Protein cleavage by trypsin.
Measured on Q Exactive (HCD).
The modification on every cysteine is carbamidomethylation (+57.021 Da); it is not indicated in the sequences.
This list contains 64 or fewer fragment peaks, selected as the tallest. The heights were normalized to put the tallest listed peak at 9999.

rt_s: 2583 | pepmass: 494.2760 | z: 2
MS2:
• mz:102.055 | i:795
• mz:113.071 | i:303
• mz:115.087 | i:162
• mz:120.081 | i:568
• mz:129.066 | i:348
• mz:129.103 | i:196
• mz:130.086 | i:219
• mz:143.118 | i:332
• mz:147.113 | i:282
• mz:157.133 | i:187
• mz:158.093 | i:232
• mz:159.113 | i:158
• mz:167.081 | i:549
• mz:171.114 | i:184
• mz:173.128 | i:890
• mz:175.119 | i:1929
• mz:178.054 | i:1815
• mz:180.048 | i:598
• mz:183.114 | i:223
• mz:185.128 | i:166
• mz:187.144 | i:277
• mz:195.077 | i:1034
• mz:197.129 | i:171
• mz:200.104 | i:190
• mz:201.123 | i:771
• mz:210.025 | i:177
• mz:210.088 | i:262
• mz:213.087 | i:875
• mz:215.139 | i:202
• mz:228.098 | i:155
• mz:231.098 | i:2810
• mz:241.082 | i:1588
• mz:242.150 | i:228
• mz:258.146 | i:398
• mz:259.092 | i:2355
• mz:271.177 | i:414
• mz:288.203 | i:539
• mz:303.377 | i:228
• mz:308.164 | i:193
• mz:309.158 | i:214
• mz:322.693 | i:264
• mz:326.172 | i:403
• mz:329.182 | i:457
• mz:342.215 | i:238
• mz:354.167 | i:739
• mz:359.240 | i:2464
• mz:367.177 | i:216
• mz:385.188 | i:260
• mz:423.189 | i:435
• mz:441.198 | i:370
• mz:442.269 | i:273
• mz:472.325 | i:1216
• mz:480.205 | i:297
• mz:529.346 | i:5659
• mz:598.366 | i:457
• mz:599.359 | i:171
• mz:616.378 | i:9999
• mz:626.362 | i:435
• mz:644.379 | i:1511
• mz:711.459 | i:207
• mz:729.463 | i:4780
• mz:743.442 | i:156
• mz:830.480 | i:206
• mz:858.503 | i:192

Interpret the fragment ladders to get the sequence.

Charge 2+ and m/z 494.2760 put the neutral mass of the precursor at 986.537 Da.

Stepping through the y ions from the C-terminus, beginning from water plus a proton (19.018):
y1 175.119: +156.101 = R
y2 288.203: +113.084 = L/I
y3 359.240: +71.037 = A
y4 472.325: +113.085 = L/I
y5 529.346: +57.021 = G
y6 616.378: +87.032 = S
y7 729.463: +113.085 = L/I
y8 858.503: +129.040 = E
From the final y ion to the full peptide (MH+): 129.04 = E

The peptide EELSGLAIR is the match, with a theoretical mass of 986.540 Da. The masses do not tell L from I, so that choice is not read from the ladders.

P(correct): 0.99
Labelled peaks: a1 102.055 | GL-CO internal 143.118 | LA-CO internal 157.133 | y1-NH3 158.093 | GL internal 171.114 | LS-CO internal 173.128 | y1 175.119 | LS-H2O internal 183.114 | LA internal 185.128 | LS internal 201.123 | a2 231.098 | b2-H2O 241.082 | GLA internal 242.150 | LSG internal 258.146 | b2 259.092 | y2-NH3 271.177 | y2 288.203 | SGLA internal 329.182 | y3-NH3 342.215 | b3-H2O 354.167 | y3 359.240 | b4-H2O 441.198 | y4 472.325 | y5 529.346 | y6-H2O 598.366 | y6 616.378 | y7-H2O 711.459 | y7 729.463 | y8 858.503